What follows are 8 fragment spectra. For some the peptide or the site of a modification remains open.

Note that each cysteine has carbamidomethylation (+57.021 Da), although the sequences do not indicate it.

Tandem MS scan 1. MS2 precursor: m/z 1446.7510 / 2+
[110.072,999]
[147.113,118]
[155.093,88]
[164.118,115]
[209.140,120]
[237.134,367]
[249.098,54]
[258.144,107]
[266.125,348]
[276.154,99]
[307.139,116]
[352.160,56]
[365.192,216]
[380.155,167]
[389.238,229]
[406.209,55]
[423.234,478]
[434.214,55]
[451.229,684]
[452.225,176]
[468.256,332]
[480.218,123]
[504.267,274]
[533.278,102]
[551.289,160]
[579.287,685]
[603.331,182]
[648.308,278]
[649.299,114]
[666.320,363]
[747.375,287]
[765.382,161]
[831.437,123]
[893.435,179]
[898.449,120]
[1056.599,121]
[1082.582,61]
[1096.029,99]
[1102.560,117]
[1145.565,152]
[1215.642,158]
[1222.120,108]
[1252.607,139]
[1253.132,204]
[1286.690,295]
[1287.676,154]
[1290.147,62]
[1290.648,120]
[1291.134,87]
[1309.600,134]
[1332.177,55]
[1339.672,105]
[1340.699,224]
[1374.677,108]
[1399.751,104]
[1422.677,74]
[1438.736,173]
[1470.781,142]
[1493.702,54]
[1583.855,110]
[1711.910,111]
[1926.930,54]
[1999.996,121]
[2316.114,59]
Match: VDVHQSVQCQQLALALRDEVVDLEK [secure]
Molecular formula: C123H206N36O42S; Explained intensity: 75%; Bond coverage: 20 of 24; Neutral mass: 2891.487 Da
Interpreted peaks: 147.113 y1+ +K | 276.154 y2+ +E | 389.238 y3+ +L | 504.267 y4+ +D | 603.331 y5+ +V | 831.437 y7+ +EV | 1102.560 y9+ +RD | 1215.642 y10+ +L | 1286.690 y11+ +A | 1399.751 y12+ +L | 1470.781 y13+ +A | 1290.147 y22++ | 1339.672 y23++ +V | 451.229 b4+ | 579.287 b5+ +Q | 666.320 b6+ +S | 765.382 b7+ +V | 893.435 b8+ +Q | 1309.600 b11+ +CQQ | 1422.677 b12+ +L | 1493.702 b13+ +A | 747.375 b13++ | 1096.029 b19++ | 1145.565 b20++ +V | 1252.607 b22++ +VD | 258.144 y2-H2O+ | 648.308 b6-H2O+ | 649.299 b6-NH3+ | 423.234 a4+ | 551.289 a5+ | 209.140 int. VH-CO | 237.134 int. VH | 266.125 int. HQ | 352.160 int. DVH | 365.192 int. VHQ | 452.225 int. VHQS | 480.218 int. DVHQ | 110.072 imm. H | 1290.648 y22++ iso1

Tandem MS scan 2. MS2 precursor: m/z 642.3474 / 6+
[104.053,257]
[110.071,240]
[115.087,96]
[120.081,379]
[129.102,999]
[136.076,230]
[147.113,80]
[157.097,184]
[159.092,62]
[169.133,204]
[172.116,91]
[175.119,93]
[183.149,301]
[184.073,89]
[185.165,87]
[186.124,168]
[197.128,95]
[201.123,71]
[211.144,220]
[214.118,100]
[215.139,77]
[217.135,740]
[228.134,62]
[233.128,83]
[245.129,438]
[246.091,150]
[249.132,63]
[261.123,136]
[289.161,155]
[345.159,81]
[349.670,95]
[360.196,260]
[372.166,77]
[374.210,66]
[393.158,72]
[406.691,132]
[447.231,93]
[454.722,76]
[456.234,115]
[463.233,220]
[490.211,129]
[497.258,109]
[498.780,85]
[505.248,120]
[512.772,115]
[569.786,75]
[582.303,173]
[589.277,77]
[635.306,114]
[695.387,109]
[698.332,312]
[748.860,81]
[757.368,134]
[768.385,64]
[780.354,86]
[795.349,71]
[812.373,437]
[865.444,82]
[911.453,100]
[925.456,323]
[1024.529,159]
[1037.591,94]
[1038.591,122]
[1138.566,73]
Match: GVPLYAHISDLAGTKKPYVLPVPFM(ox)NVLNGGSHAGGR [uncertain]; else GVPLYAH(ox)ISDLAGTKKPYVLPVPFMNVLNGGSHAGGR [outside chance]
The fragments leave the site open.
Neutral mass: 3848.041 Da
Interpreted peaks under the best match: 175.119 y1+ +R | 289.161 y3+ +GG | 360.196 y4+ +A | 497.258 y5+ +H | 249.132 y5++ | 698.332 y8+ +GGS | 349.670 y8++ | 812.373 y9+ +N | 406.691 y9++ | 925.456 y10+ +L | 463.233 y10++ | 1024.529 y11+ +V | 512.772 y11++ | 1138.566 y12+ +N | 569.786 y12++ | 157.097 b2+ +GV | 795.349 y9-NH3+ | 454.722 y10-NH3++ | 911.453 y18-NH3++ | 129.102 a2+ | 169.133 int. VP-CO | 183.149 int. PL-CO | 186.124 int. NV-CO | 197.128 int. VP | 201.123 int. IS | 211.144 int. PL | 214.118 int. NV | 217.135 int. PF-CO | 228.134 int. LN | 233.128 int. PY-CO | 245.129 int. PF | 261.123 int. PY | 372.166 int. YAH | 374.210 int. PLY | 582.303 int. PLYAH | 695.387 int. PLYAHI | 104.053 imm. M | 110.071 imm. H | 120.081 imm. F | 136.076 imm. Y

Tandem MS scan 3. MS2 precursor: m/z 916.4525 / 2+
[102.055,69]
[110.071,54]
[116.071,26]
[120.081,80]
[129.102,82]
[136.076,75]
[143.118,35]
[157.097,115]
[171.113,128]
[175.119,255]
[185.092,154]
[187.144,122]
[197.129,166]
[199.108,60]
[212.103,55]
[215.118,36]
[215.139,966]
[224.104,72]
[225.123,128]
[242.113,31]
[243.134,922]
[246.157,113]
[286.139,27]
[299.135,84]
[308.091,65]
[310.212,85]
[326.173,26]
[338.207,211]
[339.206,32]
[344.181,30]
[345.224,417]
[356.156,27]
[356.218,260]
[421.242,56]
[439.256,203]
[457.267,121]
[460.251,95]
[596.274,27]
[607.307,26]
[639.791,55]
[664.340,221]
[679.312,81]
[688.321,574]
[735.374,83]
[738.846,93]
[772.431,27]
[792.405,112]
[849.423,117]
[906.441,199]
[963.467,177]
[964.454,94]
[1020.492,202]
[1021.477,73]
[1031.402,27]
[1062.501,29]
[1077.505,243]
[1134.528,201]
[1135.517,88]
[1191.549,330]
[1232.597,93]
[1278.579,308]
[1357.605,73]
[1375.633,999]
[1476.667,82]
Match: ELLTPSGGGGGGGGAGFDVAR [secure]
Molecular formula: C77H122N24O28; Explained intensity: 86%; Bond coverage: 18 of 20; Neutral mass: 1830.890 Da
Interpreted peaks: 175.119 y1+ +R | 246.157 y2+ +A | 345.224 y3+ +V | 460.251 y4+ +D | 664.340 y6+ +GF | 735.374 y7+ +A | 792.405 y8+ +G | 849.423 y9+ +G | 906.441 y10+ +G | 963.467 y11+ +G | 1020.492 y12+ +G | 1077.505 y13+ +G | 1134.528 y14+ +G | 1191.549 y15+ +G | 596.274 y15++ | 1278.579 y16+ +S | 639.791 y16++ | 1375.633 y17+ +P | 688.321 y17++ | 1476.667 y18+ +T | 738.846 y18++ | 243.134 b2+ +EL | 356.218 b3+ +L | 457.267 b4+ +T | 679.312 y17-H2O++ | 225.123 b2-H2O+ | 338.207 b3-H2O+ | 439.256 b4-H2O+ | 102.055 a1+ | 215.139 a2+ | 143.118 int. VA-CO | 157.097 int. PS-CO | 171.113 int. VA | 185.092 int. PS | 199.108 int. TP | 224.104 int. PSG-H2O | 242.113 int. PSG | 286.139 int. TPS | 299.135 int. PSGG | 356.156 int. PSGGG | 120.081 imm. F

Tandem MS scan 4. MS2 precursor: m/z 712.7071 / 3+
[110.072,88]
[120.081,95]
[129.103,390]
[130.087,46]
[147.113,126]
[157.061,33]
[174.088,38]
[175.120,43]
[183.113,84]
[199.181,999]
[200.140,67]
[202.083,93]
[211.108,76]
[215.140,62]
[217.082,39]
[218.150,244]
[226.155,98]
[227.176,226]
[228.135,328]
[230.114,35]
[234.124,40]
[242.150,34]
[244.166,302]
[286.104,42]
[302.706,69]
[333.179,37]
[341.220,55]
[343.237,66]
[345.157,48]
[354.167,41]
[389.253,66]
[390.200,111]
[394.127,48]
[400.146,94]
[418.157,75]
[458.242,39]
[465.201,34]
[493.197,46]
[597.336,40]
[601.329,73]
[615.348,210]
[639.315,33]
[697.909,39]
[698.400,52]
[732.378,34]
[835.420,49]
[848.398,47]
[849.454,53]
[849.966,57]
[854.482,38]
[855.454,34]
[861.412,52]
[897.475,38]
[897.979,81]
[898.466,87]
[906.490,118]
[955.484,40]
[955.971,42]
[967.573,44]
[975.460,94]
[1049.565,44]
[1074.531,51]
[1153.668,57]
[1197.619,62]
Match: LINSSEIQSVLRT(ph)PKGDAK [secure]
Molecular formula: C88H155N26O33P; Explained intensity: 61%; Bond coverage: 7 of 18; Neutral mass: 2135.099 Da
Interpreted peaks: 147.113 y1+ +K | 218.150 y2+ +A | 333.179 y3+ +D | 390.200 y4+ +G | 615.348 y6+ +PK | 898.466 y16++ | 955.484 y17++ +N | 227.176 b2+ +LI | 341.220 b3+ +N | 129.103 y1-H2O+ | 130.087 y1-NH3+ | 200.140 y2-H2O+ | 597.336 y6-H2O+ | 854.482 y8-H3PO4+ | 967.573 y9-H3PO4+ | 1153.668 y11-H3PO4+ | 697.909 y13-H3PO4++ | 906.490 y17-H3PO4++ | 199.181 a2+ | 174.088 int. NS-CO | 202.083 int. NS | 217.082 int. SE | 226.155 int. PK | 228.135 int. IN | 242.150 int. IQ | 418.157 int. NSSE

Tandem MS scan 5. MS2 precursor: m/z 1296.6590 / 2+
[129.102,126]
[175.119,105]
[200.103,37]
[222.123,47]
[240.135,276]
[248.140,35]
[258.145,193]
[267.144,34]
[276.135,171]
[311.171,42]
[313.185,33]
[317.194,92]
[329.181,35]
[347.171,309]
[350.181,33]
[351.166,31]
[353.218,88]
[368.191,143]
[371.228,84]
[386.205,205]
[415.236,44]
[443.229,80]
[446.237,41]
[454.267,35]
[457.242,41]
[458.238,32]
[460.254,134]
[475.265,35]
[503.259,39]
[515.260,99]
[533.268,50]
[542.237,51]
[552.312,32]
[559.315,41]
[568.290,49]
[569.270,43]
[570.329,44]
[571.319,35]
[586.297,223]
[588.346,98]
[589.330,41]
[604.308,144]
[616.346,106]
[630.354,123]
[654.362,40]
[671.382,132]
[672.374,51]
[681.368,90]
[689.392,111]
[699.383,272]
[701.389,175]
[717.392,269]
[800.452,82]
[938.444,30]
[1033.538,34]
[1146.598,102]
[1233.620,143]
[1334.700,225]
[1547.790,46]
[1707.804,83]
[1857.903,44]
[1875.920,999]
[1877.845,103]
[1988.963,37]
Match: EKQFAIPACNVTSSSTAVAALEAAR [secure]
Molecular formula: C110H182N32O38S; Explained intensity: 75%; Bond coverage: 17 of 24; Neutral mass: 2591.303 Da
Interpreted peaks: 175.119 y1+ +R | 317.194 y3+ +AA | 446.237 y4+ +E | 559.315 y5+ +L | 630.354 y6+ +A | 701.389 y7+ +A | 800.452 y8+ +V | 1146.598 y12+ | 1233.620 y13+ +S | 1334.700 y14+ +T | 1547.790 y16+ +NV | 1707.804 y17+ +C | 1875.920 y19+ +PA | 258.145 b2+ +EK | 386.205 b3+ +Q | 533.268 b4+ +F | 604.308 b5+ +A | 717.392 b6+ +I | 1857.903 y19-H2O+ | 240.135 b2-H2O+ | 368.191 b3-H2O+ | 515.260 b4-H2O+ | 586.297 b5-H2O+ | 699.383 b6-H2O+ | 689.392 a6+ | 248.140 int. QF-CO | 276.135 int. QF | 313.185 int. AVAA | 347.171 int. QFA | 353.218 int. AIPA | 460.254 int. QFAI | 475.265 int. KQFA | 542.237 int. PACNV

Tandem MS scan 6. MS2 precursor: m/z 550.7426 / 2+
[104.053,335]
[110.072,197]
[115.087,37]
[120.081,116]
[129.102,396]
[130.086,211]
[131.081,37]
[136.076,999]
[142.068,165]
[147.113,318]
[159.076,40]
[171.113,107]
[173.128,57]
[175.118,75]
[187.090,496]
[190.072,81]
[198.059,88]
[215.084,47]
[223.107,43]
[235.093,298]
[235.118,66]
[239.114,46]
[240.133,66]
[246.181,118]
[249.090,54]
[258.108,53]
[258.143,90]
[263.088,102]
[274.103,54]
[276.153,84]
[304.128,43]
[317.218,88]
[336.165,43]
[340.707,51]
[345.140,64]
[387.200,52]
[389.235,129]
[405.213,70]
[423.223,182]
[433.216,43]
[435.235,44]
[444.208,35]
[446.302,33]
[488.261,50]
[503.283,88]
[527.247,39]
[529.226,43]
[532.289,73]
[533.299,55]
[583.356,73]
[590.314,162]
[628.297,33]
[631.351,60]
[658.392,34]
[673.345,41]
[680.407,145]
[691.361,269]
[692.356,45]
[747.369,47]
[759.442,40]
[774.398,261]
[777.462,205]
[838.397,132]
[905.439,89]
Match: MMM(ox)TSGEAVK [secure]
Molecular formula: C43H77N11O16S3; Explained intensity: 40%; Bond coverage: 7 of 9; Neutral mass: 1099.471 Da
Interpreted peaks: 147.113 y1+ +K | 246.181 y2+ +V | 317.218 y3+ +A | 503.283 y5+ +GE | 590.314 y6+ +S | 691.361 y7+ +T | 838.397 y8+ +M(ox) | 263.088 b2+ +MM | 129.102 y1-H2O+ | 130.086 y1-NH3+ | 673.345 y7-H2O+ | 774.398 y8-CH4SO+ | 905.439 y9-CH4SO+ | 235.093 a2+ | 258.108 int. GEA | 274.103 int. SGE | 345.140 int. SGEA | 104.053 imm. M

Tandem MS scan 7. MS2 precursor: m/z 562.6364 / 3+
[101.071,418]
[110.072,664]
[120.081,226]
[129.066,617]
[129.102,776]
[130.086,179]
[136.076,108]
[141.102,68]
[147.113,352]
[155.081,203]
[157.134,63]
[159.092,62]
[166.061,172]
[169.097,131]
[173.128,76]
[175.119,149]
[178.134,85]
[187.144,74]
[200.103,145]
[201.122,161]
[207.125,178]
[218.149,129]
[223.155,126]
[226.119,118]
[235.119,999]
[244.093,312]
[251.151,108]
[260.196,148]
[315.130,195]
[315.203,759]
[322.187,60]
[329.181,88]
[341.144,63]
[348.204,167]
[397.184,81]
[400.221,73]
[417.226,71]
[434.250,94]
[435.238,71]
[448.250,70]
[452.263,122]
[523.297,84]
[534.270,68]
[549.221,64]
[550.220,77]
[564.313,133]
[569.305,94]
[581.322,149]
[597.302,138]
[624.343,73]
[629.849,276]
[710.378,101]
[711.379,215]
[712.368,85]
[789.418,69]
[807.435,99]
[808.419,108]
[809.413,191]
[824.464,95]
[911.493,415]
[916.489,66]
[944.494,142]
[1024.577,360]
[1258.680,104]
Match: AGADIPHISLSTAHPAK [secure]
Molecular formula: C74H120N22O23; Explained intensity: 73%; Bond coverage: 15 of 16; Neutral mass: 1684.887 Da
Interpreted peaks: 147.113 y1+ +K | 218.149 y2+ +A | 315.203 y3+ +P | 452.263 y4+ +H | 523.297 y5+ +A | 624.343 y6+ +T | 711.379 y7+ +S | 824.464 y8+ +L | 911.493 y9+ +S | 1024.577 y10+ +I | 581.322 y11++ +H | 1258.680 y12+ +P | 629.849 y12++ | 129.066 b2+ +AG | 200.103 b3+ +A | 315.130 b4+ +D | 129.102 y1-H2O+ | 130.086 y1-NH3+ | 201.122 y2-NH3+ | 434.250 y4-H2O+ | 435.238 y4-NH3+ | 807.435 y8-NH3+ | 101.071 a2+ | 141.102 int. PA-CO | 169.097 int. PA | 207.125 int. PH-CO | 223.155 int. HI-CO | 235.119 int. PH | 244.093 int. GAD | 251.151 int. HI | 348.204 int. IPH | 397.184 int. STAH | 110.072 imm. H

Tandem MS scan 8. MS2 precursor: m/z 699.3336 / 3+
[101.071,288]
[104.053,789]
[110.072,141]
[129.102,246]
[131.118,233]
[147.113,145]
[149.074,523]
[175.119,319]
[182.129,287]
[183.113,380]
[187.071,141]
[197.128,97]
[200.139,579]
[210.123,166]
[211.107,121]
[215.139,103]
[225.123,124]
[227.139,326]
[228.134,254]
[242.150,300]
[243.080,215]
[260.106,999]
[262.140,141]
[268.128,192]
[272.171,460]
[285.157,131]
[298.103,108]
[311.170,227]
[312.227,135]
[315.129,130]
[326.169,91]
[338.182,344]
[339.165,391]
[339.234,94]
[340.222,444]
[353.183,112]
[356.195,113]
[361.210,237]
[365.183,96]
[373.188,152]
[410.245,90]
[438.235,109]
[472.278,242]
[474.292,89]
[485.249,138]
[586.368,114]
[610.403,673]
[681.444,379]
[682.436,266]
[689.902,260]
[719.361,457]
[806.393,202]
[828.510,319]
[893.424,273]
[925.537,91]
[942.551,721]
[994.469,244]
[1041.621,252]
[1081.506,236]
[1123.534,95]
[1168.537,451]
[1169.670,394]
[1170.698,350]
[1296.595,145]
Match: MQLQGELQSSTSSPHFYR [secure]
Molecular formula: C90H138N26O30S; Explained intensity: 33%; Bond coverage: 12 of 17; Neutral mass: 2094.979 Da
Interpreted peaks: 175.119 y1+ +R | 338.182 y2+ +Y | 485.249 y3+ +F | 719.361 y5+ +PH | 806.393 y6+ +S | 893.424 y7+ +S | 994.469 y8+ +T | 1081.506 y9+ +S | 1168.537 y10+ +S | 1296.595 y11+ +Q | 260.106 b2+ +MQ | 373.188 b3+ +L | 243.080 b2-NH3+ | 315.129 int. QGE | 101.071 imm. Q | 104.053 imm. M | 110.072 imm. H

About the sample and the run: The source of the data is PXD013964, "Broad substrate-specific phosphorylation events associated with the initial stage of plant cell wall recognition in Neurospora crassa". Material from Neurospora crassa was analysed. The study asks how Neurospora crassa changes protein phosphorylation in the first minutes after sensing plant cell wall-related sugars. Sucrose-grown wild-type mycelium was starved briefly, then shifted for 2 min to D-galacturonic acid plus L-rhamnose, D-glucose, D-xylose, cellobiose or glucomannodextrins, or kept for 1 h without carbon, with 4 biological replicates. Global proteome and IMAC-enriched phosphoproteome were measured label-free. Protease for the digest: trypsin. Data acquired on Q Exactive.